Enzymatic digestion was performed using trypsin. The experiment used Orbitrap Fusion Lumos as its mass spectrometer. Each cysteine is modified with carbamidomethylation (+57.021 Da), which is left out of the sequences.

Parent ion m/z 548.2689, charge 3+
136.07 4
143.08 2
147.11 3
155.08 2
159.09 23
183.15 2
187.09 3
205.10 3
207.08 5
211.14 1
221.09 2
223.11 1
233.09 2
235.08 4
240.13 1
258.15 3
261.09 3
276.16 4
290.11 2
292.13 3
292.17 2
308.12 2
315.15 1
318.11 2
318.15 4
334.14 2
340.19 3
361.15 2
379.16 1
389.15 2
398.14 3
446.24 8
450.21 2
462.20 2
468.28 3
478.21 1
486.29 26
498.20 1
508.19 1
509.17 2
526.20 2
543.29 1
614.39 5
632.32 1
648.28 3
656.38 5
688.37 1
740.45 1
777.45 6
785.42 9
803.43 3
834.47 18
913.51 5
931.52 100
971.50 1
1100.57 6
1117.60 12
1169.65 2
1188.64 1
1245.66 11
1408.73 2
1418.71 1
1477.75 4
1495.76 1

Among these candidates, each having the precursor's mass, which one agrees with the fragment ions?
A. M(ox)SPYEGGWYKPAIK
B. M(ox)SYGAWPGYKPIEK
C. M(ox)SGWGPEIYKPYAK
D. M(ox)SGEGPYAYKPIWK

Best fit: B
Number of matched b and y ions: 4 for A, 15 for B, 4 for C and 5 for D.

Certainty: very strong, 99%
What each peak is: 147.11 is y(1) | 155.08 is int. PG | 159.09 is Imm-W | 183.15 is int. PI-CO | 207.08 is a(2) | 211.14 is int. PI | 221.09 is int. YG | 235.08 is b(2) | 258.15 is y(2)-H2O | 276.16 is y(2) | 290.11 is int. SYG-H2O | 292.13 is int. YGA | 292.17 is int. YK | 308.12 is int. SYG | 315.15 is int. GAW | 318.15 is int. PGY | 334.14 is b(3)-CH4SO | 340.19 is int. PIE | 379.16 is int. SYGA | 398.14 is b(3) | 446.24 is int. PGYK | 462.20 is b(5)-CH4SO | 468.28 is y(4)-H2O | 478.21 is int. YGAW | 486.29 is y(4) | 498.20 is a(5) | 508.19 is b(5)-H2O | 526.20 is b(5) | 543.29 is int. PGYKP | 614.39 is y(5) | 648.28 is b(6)-CH4SO | 656.38 is int. PGYKPI | 777.45 is y(6) | 834.47 is y(7) | 913.51 is y(8)-H2O | 931.52 is y(8) | 1100.57 is y(9)-NH3 | 1117.60 is y(9) | 1188.64 is y(10) | 1245.66 is y(11) | 1408.73 is y(12) | 1477.75 is y(13)-H2O | 1495.76 is y(13)